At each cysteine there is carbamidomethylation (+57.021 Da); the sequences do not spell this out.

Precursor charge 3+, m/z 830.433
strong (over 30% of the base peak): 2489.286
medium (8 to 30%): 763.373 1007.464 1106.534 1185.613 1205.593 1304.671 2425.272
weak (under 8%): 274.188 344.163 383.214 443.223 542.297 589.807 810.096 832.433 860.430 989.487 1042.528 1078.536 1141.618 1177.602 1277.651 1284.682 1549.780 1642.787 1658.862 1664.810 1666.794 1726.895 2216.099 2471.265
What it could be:
* RPEGPPEPM(+15.99)VVVPVDVEKEDVR, probability 90%
Mods: oxidation on M9; Calculated mass: 2488.2632 Da; Intensity explained: 87%; Cleavages seen: 8 of 21; Source protein: Protein-tyrosine kinase 2-beta (Ptk2b, Q9QVP9); Protein positions: 18-39; Organism: Mus musculus; Neutral mass: 2488.277 Da; Order not fixed by the main ion series: R1-E7, P13-V14, D15-D20, V21-R22
Annotation: y2 at 274.188; internal PM(+15.99)V at 344.163; b7 at 763.373; a8 at 832.433; b8 at 860.430; y8 at 989.487; b9 at 1007.464; b19-NH3++ at 1042.528; a10 at 1078.536; b10 at 1106.534; a11 at 1177.602; y10 at 1185.613; b11 at 1205.593; y11 at 1284.682; b12 at 1304.671; y15 at 1726.895; b20 at 2216.099; precursor at 2489.286

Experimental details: The specimen is from Mus musculus. The sample was digested using trypsin. Instrument for these spectra: timsTOF Pro.